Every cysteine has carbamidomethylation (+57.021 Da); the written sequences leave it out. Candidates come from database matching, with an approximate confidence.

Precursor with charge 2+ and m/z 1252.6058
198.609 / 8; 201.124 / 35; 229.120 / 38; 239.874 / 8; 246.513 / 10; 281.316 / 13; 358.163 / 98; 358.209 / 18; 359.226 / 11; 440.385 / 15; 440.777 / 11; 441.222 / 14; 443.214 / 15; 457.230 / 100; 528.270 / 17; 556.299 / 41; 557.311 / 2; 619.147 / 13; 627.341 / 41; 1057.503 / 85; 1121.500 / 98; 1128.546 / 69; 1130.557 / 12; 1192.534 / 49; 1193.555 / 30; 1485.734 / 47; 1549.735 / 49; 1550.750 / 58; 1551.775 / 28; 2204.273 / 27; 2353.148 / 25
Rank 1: DIEVVAVNDPFIAPDYAAYM[Oxidation]FK
Estimated confidence: 90%
Other possibilities: n/a
Formula: C117H170N24O35S
Theoretical neutral mass: 2503.1981 Da
Precursor error: -0.4 ppm
Explained intensity: 72%
Protein match: Glyceraldehyde-3-phosphate dehydrogenase (TDH3, Q5ADM7)
Organism: Candida albicans
Observed mass: 2503.197 Da
Peak assignments:
441.22	y3
1121.50	y9
1192.53	y10
1549.74	y13
229.12	b2
358.16	b3
457.23	b4
556.30	b5
627.34	b6
1057.50	y9-CH4SO
1128.55	y10-CH4SO
201.12	a2
1550.75	y13 isotope

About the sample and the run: Species of origin: Candida albicans. Experimental condition: strain: T0; genotype: wild type; material: cells; medium: YPD; time: exponential phase (OD 1.0-1.5). Enzyme: trypsin. Note that the instrument was Q Exactive.